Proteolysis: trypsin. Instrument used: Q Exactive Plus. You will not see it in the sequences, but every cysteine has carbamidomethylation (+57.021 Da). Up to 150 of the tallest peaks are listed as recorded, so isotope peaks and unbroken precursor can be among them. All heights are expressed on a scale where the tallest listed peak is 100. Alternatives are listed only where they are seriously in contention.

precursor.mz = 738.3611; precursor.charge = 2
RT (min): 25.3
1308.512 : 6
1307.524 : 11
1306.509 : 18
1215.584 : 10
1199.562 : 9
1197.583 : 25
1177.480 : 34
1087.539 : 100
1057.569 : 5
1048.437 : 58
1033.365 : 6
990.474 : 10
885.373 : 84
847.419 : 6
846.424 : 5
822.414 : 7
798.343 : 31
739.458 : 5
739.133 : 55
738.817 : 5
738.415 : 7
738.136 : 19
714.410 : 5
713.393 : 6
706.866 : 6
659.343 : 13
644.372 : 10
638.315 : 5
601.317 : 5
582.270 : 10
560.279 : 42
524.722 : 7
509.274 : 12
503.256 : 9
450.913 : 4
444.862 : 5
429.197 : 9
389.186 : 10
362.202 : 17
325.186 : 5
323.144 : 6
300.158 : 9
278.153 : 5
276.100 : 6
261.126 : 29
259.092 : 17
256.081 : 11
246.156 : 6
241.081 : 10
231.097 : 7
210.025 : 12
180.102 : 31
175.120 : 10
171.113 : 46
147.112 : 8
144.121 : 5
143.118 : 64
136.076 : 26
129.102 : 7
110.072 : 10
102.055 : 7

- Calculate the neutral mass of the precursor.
  Applying (m/z − 1.00728) × 2 yields 1474.708 Da.

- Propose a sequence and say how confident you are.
  1) LM(+15.99)QPGSSDINLER - almost certain

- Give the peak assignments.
  y10 at 1087.54; b2 at 261.13; y11-18 at 1197.58; y11 at 1215.58; y9 at 990.47; y1 at 175.12; b3 at 389.19; y5 at 644.37; imm. E at 102.06; y7 at 846.42; b3-64 at 325.19

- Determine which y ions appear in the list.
  y1, y5, y7, y9, y10 and y11.

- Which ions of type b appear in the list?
  b2 and b3.

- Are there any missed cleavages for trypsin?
  The peptide contains none.

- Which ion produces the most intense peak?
  m/z 1087.539 is assigned as y10, that is, the last 10 residues (PGSSDINLER), charge 1+.